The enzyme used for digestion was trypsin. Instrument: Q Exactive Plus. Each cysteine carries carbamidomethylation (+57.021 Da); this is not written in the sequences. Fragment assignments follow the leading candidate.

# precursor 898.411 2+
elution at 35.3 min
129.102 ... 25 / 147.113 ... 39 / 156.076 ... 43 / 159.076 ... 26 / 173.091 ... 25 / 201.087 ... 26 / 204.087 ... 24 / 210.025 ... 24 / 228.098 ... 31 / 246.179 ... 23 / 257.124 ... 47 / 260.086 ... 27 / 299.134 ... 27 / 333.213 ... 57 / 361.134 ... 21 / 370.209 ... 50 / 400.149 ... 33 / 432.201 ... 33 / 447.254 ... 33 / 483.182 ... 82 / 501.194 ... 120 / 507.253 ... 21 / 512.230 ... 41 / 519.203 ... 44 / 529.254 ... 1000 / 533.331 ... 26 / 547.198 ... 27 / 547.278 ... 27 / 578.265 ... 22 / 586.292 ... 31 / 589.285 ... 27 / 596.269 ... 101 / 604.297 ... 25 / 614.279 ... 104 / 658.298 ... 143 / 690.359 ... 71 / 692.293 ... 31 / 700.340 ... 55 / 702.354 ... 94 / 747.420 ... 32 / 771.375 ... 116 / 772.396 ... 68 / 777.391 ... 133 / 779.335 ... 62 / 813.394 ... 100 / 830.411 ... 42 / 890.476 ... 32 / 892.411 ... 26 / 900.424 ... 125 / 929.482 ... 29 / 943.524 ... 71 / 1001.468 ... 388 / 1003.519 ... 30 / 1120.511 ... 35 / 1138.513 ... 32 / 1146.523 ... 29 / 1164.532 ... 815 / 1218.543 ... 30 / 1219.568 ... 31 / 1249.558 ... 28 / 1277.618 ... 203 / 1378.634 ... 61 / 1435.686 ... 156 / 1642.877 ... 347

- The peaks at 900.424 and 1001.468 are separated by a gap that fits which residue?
  The observed gap, 101.044, agrees with the residue mass of threonine (T), 101.048.

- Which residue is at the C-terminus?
  Arginine, written R.

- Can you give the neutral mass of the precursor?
  Neutral mass: 1794.807 Da; formula: (m/z − 1.00728) × 2.

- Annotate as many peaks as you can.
  y4 529.254
y9 1164.532
y8 1001.468
y10 1277.618
y12 1435.686
y5 658.298
y7 900.424
b6-H2O 501.194
y6 771.375
b7-H2O 614.279
b6 519.203
y4-NH3 512.230
b11-H2O 1120.511
y3 432.201
b5-H2O 400.149
b11 1138.513
y9-H2O 1146.523
b12-H2O 1249.558
b3 260.086
int. GT 159.076
b4 361.134

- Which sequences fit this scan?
  SDGTGTIYTELEPPCR
Match probability: 0.99

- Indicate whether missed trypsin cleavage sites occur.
  None present.

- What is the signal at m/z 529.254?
  The m/z 529.254 peak is y4, meaning the last 4 residues (PPCR), charge 1+.

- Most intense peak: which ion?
  It is y4 at m/z 529.254: the last 4 residues (PPCR), charge 1+.